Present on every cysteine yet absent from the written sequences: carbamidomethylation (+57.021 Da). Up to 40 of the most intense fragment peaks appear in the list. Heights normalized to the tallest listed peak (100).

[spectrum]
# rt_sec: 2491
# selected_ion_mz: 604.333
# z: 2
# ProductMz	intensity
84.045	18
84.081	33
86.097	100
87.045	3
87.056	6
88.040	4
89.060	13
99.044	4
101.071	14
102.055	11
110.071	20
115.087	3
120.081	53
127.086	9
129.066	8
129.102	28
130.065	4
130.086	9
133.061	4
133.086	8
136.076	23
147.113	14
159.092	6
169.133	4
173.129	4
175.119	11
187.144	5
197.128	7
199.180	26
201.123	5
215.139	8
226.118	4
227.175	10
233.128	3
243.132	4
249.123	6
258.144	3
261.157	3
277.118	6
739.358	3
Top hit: LLEITTNFEK (very likely)
Elemental formula: C55H90N12O18; Share of listed intensity explained: 69%; Bond coverage: 3 of 9; Measured neutral mass: 1206.651 Da; Order not fixed by the main ion series: E3-I4, T5-E9
Interpreted peaks: [(147.113, "y1 +K"), (739.358, "y6"), (227.175, "b2 +LL"), (129.102, "y1-18"), (130.086, "y1-17"), (258.144, "y2-18"), (199.180, "a2"), (187.144, "internal-IT-28"), (197.128, "internal-IT-18"), (215.139, "internal-IT"), (243.132, "internal-LE"), (249.123, "internal-FE-28"), (277.118, "internal-FE"), (84.045, "imm(E-18)"), (84.081, "imm(K-17)"), (86.097, "imm(L/I)"), (87.056, "imm(N)"), (102.055, "imm(E)"), (120.081, "imm(F)")]

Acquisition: Cleaved with trypsin. MS/MS fragmentation: HCD.